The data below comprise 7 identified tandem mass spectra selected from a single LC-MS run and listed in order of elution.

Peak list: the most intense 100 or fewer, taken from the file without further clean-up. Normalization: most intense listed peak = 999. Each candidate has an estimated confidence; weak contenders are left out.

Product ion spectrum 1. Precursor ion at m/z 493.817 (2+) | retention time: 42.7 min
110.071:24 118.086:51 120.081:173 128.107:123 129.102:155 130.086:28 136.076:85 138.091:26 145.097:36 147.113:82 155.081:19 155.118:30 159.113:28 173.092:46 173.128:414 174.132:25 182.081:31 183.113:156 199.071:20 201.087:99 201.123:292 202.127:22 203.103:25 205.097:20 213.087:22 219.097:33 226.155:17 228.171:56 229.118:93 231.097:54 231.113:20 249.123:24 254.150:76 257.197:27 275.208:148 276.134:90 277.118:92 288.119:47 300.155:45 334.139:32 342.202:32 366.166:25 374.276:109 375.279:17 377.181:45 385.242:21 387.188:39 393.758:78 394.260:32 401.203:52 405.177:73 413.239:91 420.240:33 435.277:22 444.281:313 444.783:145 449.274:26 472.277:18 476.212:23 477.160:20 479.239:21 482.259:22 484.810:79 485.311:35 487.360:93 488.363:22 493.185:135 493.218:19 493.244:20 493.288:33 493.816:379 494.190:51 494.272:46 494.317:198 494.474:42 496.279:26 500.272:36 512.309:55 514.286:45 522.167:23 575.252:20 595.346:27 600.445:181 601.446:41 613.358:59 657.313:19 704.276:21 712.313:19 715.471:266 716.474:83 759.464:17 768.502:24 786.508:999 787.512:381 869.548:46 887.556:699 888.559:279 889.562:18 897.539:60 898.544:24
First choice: VTADLIVKK
Probability: 99%
Cleavages seen: 8 of 8
Peak assignments: y1 = 147.11; y2 = 275.21; y3 = 374.28; y4 = 487.36; y5 = 600.45; y6 = 715.47; y7 = 786.51; y7++ = 393.76; y8 = 887.56; y8++ = 444.28; b2 = 201.12; b4 = 387.19; b5 = 500.27; b6 = 613.36; y1-H2O = 129.10; y1-NH3 = 130.09; y2-H2O = 257.20; y7-H2O = 768.50; y7-NH3++ = 385.24; y8-H2O = 869.55; y8-H2O++ = 435.28; b2-H2O = 183.11; b3-H2O = 254.15; b5-H2O = 482.26; b6-H2O = 595.35; a2 = 173.13; a5 = 472.28; p-H2O++ = 484.81; p++ = 493.82; int TA-CO = 145.10; int TA-H2O = 155.08; int TA = 173.09; int VK = 228.17; int DL = 229.12; int TAD = 288.12; int ADL = 300.16; int DLI = 342.20; int TADL = 401.20; int ADLI = 413.24; a2 M+1 = 174.13; b2 M+1 = 202.13; y3 M+1 = 375.28; y7++ M+1 = 394.26; y8++ M+1 = 444.78; p-H2O++ M+1 = 485.31; y4 M+1 = 488.36; p++ M+1 = 494.32; y5 M+1 = 601.45; y6 M+1 = 716.47; y7 M+1 = 787.51; y8 M+1 = 888.56; y8 M+2 = 889.56

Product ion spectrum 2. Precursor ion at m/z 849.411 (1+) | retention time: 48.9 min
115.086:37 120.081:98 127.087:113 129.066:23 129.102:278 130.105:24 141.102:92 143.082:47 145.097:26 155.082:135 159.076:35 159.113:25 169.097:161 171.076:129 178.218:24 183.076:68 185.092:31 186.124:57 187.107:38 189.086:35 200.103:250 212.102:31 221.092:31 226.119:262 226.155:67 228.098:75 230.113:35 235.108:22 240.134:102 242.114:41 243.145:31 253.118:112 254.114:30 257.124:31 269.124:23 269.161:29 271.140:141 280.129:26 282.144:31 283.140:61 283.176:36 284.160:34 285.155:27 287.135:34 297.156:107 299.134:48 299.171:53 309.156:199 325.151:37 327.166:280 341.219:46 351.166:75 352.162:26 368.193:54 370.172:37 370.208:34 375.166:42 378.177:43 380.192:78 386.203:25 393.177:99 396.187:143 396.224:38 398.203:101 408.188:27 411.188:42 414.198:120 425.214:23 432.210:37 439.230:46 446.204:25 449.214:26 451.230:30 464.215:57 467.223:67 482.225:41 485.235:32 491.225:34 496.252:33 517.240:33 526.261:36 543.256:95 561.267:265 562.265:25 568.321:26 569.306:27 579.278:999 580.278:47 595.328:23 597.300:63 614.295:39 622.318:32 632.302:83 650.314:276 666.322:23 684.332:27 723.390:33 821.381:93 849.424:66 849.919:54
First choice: AQAPAGTSF
Probability: 99%
Cleavages seen: 7 of 8
Peak assignments: y2 = 253.12; y4 = 411.19; y5 = 482.23; y6 = 579.28; y7 = 650.31; b2 = 200.10; b3 = 271.14; b4 = 368.19; b5 = 439.23; b6 = 496.25; b7 = 597.30; b8 = 684.33; y2-H2O = 235.11; y4-H2O = 393.18; y5-H2O = 464.22; y6-H2O = 561.27; y7-H2O = 632.30; b4-NH3 = 351.17; b8-H2O = 666.32; a3 = 243.15; a7 = 569.31; int AGT-H2O = 212.10; int PAG = 226.12; int AGT = 230.11; int APA = 240.13; int QAP = 297.16; int PAGT = 327.17; int PAGTS = 414.20; imm. F = 120.08; y6 M+1 = 580.28

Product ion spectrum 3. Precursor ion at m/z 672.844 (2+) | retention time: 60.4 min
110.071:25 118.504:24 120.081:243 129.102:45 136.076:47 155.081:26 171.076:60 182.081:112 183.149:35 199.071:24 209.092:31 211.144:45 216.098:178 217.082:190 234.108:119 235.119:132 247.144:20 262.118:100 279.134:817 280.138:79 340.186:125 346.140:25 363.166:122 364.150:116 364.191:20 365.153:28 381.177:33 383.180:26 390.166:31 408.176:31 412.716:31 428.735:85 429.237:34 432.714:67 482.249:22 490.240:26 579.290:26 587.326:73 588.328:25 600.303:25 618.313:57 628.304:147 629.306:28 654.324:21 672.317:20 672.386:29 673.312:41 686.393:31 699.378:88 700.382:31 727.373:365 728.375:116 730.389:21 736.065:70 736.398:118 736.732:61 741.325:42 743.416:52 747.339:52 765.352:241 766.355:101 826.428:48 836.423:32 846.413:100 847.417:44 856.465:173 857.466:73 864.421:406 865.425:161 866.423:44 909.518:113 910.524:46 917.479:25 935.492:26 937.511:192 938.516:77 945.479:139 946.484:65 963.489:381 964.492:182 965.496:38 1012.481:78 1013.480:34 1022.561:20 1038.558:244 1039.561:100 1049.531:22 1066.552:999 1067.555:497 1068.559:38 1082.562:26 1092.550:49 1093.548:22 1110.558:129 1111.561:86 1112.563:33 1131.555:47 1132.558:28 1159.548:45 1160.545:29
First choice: RAAAEEVPIEPY
Probability: 99%
Cleavages seen: 6 of 11
Peak assignments: y1 = 182.08; y2 = 279.13; y3 = 408.18; y5 = 618.31; b6 = 628.30; b7 = 727.37; b7++ = 364.19; b8++ = 412.72; b9 = 937.51; b10 = 1066.55; y3-H2O = 390.17; y5-H2O = 600.30; b10-NH3 = 1049.53; a7 = 699.38; a9 = 909.52; a10 = 1038.56; int PIE = 340.19; imm. Y = 136.08; y2 M+1 = 280.14; b6 M+1 = 629.31; a7 M+1 = 700.38; b7 M+1 = 728.38; a9 M+1 = 910.52; b9 M+1 = 938.52; a10 M+1 = 1039.56; b10 M+1 = 1067.56; b10 M+2 = 1068.56
Probable co-eluting peptide: HPSSVAGEVVFNT, 2+, precursor 672.33. Ions: y2 = 234.11; b2 = 235.12; y3 = 381.18; b6 = 579.29; b8 = 765.35; b9 = 864.42; b10 = 963.49; b11 = 1110.56

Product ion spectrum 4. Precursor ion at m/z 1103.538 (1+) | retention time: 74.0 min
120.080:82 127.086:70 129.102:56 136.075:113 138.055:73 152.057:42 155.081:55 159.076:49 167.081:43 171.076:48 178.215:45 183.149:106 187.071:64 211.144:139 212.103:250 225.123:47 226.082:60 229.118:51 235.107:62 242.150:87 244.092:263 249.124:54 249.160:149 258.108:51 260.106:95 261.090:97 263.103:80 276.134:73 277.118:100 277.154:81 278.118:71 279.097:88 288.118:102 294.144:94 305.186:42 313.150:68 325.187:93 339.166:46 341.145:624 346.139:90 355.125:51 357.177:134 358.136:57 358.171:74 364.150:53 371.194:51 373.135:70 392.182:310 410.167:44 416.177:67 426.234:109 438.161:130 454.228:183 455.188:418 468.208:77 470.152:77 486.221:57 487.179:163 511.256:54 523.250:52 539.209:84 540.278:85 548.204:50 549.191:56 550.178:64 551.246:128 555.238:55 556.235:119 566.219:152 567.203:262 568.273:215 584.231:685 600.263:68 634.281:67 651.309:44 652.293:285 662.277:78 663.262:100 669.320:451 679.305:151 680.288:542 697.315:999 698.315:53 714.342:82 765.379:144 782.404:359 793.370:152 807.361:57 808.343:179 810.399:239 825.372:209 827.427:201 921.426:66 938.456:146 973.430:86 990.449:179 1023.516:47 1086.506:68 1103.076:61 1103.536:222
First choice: IPNENELQF
Probability: 99%
Cleavages seen: 8 of 8
Peak assignments: y2 = 294.14; y8 = 990.45; b2 = 211.14; b3 = 325.19; b4 = 454.23; b5 = 568.27; b6 = 697.32; b7 = 810.40; b8 = 938.46; y2-H2O = 276.13; y8-NH3 = 973.43; b5-NH3 = 551.25; b6-H2O = 679.31; b6-NH3 = 680.29; b7-NH3 = 793.37; b8-NH3 = 921.43; a2 = 183.15; a4 = 426.23; a5 = 540.28; a6 = 669.32; a7 = 782.40; p-NH3 = 1086.51; p = 1103.54; int NEL-H2O = 339.17; int PNE = 341.15; int ENE-H2O = 355.13; int NEL = 357.18; int NEN = 358.14; int ELQ = 371.19; int ENE = 373.14; int PNEN = 455.19; int ENEL = 486.22; int NENE = 487.18; int PNENE = 584.23; imm. F = 120.08; b6 M+1 = 698.32

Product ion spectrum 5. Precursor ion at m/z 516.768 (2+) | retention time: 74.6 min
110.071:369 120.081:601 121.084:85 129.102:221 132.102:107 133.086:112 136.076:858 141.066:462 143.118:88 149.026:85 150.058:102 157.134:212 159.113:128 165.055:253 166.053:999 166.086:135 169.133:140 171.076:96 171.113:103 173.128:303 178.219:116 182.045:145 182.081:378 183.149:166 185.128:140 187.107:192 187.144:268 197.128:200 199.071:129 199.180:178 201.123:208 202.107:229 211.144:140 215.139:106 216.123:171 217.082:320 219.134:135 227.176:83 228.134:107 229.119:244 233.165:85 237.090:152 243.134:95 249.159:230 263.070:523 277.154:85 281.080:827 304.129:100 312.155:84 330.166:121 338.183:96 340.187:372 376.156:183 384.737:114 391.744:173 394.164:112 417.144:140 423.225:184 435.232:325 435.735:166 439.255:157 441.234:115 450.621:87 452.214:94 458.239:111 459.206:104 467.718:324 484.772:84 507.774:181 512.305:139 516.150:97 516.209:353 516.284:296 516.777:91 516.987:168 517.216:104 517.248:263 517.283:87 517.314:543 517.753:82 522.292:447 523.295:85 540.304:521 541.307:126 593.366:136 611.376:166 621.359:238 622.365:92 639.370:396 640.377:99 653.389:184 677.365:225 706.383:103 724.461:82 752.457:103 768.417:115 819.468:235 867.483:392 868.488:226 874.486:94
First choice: VPLETVLDM(+15.99)
Probability: 99%
Cleavages seen: 6 of 8
Peak assignments: y1 = 166.05; y2 = 281.08; y3 = 394.16; b2 = 197.13; b4 = 439.26; b5 = 540.30; b6 = 639.37; b7 = 752.46; b8 = 867.48; y2-CH4SO = 217.08; y2-H2O = 263.07; y3-CH4SO = 330.17; y3-H2O = 376.16; b5-H2O = 522.29; b6-H2O = 621.36; a2 = 169.13; a5 = 512.31; a6 = 611.38; a7 = 724.46; p-CH4SO++ = 484.77; int PLE = 340.19; int PLET = 441.23; int PLETVL = 653.39; b5-H2O M+1 = 523.30; b5 M+1 = 541.31; b6-H2O M+1 = 622.37; b6 M+1 = 640.38; b8 M+1 = 868.49

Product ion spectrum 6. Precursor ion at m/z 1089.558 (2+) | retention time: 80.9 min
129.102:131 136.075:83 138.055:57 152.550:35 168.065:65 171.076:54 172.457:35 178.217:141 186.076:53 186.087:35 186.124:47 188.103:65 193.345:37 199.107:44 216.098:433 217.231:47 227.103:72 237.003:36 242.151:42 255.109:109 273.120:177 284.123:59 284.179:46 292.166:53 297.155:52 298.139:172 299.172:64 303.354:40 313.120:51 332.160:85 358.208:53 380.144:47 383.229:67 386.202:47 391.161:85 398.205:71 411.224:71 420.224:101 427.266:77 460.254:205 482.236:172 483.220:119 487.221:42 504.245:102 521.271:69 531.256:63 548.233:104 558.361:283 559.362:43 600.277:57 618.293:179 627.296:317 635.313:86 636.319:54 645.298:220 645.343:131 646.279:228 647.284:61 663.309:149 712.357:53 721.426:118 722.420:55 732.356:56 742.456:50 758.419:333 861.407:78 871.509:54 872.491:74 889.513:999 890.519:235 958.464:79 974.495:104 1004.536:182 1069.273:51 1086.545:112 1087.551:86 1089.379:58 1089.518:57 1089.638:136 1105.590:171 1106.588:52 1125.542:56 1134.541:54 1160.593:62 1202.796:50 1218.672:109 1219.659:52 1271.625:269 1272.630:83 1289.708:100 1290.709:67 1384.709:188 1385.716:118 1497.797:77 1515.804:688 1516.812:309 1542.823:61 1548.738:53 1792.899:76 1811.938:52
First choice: NTGLGGYPEAITDPAYKGQIL
Probability: 99%
Cleavages seen: 11 of 20
Peak assignments: y5 = 558.36; y6 = 721.43; y8 = 889.51; y9 = 1004.54; y10 = 1105.59; y11 = 1218.67; y12 = 1289.71; y14 = 1515.80; y17 = 1792.90; b2 = 216.10; b3 = 273.12; b4 = 386.20; b7 = 663.31; y8-NH3 = 872.49; y14-H2O = 1497.80; b3-H2O = 255.11; b6-H2O = 482.24; b6-NH3 = 483.22; b7-H2O = 645.30; b7-NH3 = 646.28; b19-H2O++ = 958.46; a2 = 188.10; a4 = 358.21; a7 = 635.31; int GQ = 186.09; int KG = 186.12; int PE-CO = 199.11; int PE = 227.10; int QI = 242.15; int DPA = 284.12; int YK = 292.17; int PEA = 298.14; int GQI = 299.17; int PAY = 332.16; int PEAI = 411.22; int AYKG = 420.22; int KGQI = 427.27; int PAYK = 460.25; int PEAITD = 627.30; imm. Y = 136.08; y5 M+1 = 559.36; a7 M+1 = 636.32; b7-NH3 M+1 = 647.28; y8 M+1 = 890.52; y10 M+1 = 1106.59; y12 M+1 = 1290.71; y14 M+1 = 1516.81

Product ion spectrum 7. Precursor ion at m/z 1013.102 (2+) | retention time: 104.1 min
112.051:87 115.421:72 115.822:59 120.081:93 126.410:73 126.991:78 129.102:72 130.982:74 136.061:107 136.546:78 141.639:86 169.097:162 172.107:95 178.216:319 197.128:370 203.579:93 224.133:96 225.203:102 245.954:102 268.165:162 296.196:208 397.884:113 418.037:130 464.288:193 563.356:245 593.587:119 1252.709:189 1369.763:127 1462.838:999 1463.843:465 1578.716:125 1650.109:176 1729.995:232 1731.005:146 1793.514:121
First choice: PVVPAVPIGPPPAGFRDILL
Probability: 90%
Cleavages seen: 5 of 19
Peak assignments: y12 = 1252.71; y14 = 1462.84; y17 = 1730.00; b2 = 197.13; b3 = 296.20; b5 = 464.29; b6 = 563.36; int PA = 169.10; int VPA = 268.17; imm. F = 120.08; y14 M+1 = 1463.84; y17 M+1 = 1731.01

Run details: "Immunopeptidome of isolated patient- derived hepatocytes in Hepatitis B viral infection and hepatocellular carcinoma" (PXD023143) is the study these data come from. Taxon: Homo sapiens. Sample details: extract: HLA-I bound peptides (immunoprecipitation). The experiment did not involve protease digestion of the sample. Instrument: Orbitrap Fusion Lumos, HCD.